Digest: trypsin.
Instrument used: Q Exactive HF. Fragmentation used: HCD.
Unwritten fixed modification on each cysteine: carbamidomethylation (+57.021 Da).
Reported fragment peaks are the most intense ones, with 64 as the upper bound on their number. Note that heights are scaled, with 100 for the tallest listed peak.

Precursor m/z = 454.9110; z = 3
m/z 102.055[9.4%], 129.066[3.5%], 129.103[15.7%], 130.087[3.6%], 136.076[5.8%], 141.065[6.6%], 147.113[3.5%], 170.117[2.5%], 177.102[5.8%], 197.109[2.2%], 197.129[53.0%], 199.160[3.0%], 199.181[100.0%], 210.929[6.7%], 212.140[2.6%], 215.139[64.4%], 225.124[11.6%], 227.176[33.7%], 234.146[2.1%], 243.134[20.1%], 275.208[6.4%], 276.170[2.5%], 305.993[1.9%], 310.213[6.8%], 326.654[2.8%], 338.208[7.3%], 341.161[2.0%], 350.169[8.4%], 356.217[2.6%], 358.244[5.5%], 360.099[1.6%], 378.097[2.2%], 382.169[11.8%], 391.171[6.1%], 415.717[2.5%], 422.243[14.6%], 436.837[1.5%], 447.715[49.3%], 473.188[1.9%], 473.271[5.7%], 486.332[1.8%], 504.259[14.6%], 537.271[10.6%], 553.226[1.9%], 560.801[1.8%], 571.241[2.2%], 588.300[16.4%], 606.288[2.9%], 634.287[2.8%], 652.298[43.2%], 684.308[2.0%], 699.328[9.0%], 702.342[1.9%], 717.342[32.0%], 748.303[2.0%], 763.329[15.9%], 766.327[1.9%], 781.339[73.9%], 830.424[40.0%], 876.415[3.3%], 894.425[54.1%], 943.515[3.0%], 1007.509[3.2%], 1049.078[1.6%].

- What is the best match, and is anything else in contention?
  ELIILEDDM[Oxidation]KK
Reliability: 0.99

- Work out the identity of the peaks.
    199.18 int LI-28
  781.34 y6
  215.14 a2
  894.43 y7
  447.72 y7^2+
  652.30 y5
  830.42 y7-64
  227.18 int LI
  717.34 y6-64
  243.13 b2
  588.30 y5-64
  763.33 y6-18
  129.10 y1-18
  504.26 y8^2+
  422.24 y3
  382.17 y6-18^2+
  225.12 b2-18
  537.27 y4
  102.06 a1
  338.21 b3-18
  275.21 y2
  391.17 y6^2+
  473.27 y4-64
  358.24 y3-64
  130.09 y1-17
  147.11 y1
  876.42 y7-18
  1007.51 y8
  943.52 y8-64
  326.65 y5^2+
  634.29 y5-18
  356.22 b3
  415.72 y7-64^2+
  378.10 int DDM[Oxidation]
  473.19 int LEDD
  560.80 y9^2+

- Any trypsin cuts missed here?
  1 skipped, after K10.

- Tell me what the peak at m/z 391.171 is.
  The m/z 391.171 peak is y6^2+, meaning the last 6 residues (EDDMKK), charge 2+.

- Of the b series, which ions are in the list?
  b2 and b3.

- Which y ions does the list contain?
  y1, y2, y3, y4, y5, y6, y7, y8 and y9.